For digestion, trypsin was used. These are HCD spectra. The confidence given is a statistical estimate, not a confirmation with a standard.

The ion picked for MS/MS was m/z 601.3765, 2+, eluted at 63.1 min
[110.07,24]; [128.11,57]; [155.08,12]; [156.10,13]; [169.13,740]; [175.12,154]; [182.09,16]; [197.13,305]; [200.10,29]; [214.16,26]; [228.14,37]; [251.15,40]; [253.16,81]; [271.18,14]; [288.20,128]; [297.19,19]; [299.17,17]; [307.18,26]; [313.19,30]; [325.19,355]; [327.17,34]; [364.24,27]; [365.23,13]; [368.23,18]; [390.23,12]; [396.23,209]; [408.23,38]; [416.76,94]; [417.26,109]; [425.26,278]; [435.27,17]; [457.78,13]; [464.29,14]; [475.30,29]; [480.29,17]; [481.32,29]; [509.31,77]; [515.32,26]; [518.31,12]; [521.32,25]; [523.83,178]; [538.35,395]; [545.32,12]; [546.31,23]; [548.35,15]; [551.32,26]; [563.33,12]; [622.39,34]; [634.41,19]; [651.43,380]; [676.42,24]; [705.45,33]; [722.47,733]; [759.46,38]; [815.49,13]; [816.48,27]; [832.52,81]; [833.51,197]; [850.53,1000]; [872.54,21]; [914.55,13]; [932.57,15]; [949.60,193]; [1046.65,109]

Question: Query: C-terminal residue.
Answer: Arginine, i.e. R.

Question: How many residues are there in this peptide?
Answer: The peptide is 10 residues long.

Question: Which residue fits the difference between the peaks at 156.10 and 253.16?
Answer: That is a gap of 97.06, so it matches proline (P) (residue mass 97.05).

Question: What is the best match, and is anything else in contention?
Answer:
* [Acetyl]-IPVQALLHLR 99%

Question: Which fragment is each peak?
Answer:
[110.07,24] immonium H; [128.11,57] a1; [155.08,12] none; [156.10,13] b1; [169.13,740] int(PV-CO); [175.12,154] y1; [182.09,16] none; [197.13,305] int(PV); [200.10,29] int(QA); [214.16,26] none; [228.14,37] int(VQ); [251.15,40] int(LH); [253.16,81] b2; [271.18,14] y2-NH3; [288.20,128] y2; [297.19,19] none; [299.17,17] int(VQA); [307.18,26] none; [313.19,30] int(QAL); [325.19,355] int(PVQ); [327.17,34] none; [364.24,27] int(LLH); [365.23,13] none; [368.23,18] none; [390.23,12] none; [396.23,209] int(PVQA); [408.23,38] y3-NH3; [416.76,94] none; [417.26,109] y7-NH3++; [425.26,278] y3; [435.27,17] int(ALLH); [457.78,13] none; [464.29,14] none; [475.30,29] y8++; [480.29,17] none; [481.32,29] none; [509.31,77] int(PVQAL); [515.32,26] y9-NH3++; [518.31,12] none; [521.32,25] y4-NH3; [523.83,178] y9++; [538.35,395] y4; [545.32,12] none; [546.31,23] none; [548.35,15] none; [551.32,26] b5; [563.33,12] none; [622.39,34] int(PVQALL); [634.41,19] y5-NH3; [651.43,380] y5; [676.42,24] none; [705.45,33] y6-NH3; [722.47,733] y6; [759.46,38] none; [815.49,13] none; [816.48,27] none; [832.52,81] none; [833.51,197] y7-NH3; [850.53,1000] y7; [872.54,21] none; [914.55,13] b8; [932.57,15] y8-NH3; [949.60,193] y8; [1046.65,109] y9